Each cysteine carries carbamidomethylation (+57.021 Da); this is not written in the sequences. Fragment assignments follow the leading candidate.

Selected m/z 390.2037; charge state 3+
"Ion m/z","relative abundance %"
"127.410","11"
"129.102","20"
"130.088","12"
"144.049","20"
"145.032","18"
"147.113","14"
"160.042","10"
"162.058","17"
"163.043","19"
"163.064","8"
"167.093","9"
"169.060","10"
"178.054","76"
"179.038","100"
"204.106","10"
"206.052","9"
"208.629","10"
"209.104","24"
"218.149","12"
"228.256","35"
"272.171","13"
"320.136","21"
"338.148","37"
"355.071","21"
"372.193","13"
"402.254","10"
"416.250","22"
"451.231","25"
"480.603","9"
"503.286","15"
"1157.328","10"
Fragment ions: [(147.113, "y1 +K"), (218.149, "y2 +A"), (416.250, "y4 +PT"), (208.629, "y4(2+)"), (503.286, "y5 +S"), (209.104, "b2 +HA"), (338.148, "b3 +E"), (451.231, "b4 +I"), (129.102, "y1-H2O"), (130.088, "y1-NH3"), (320.136, "b3-H2O")]
Sequence: HAEITNSPTAK - 0.99
Explained intensity: 33%; Backbone bonds with an ion: 7 of 10; Neutral mass: 1167.589 Da; Cleavage: one end was not made by the enzyme; Order not shown by the fragments: H1-A2, T5-N6, P8-T9

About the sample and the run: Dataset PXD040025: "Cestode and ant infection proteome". The sample originates from Temnothorax nylanderi. Protease used: trypsin. Instrument used: Q Exactive HF. Fragmentation used: HCD.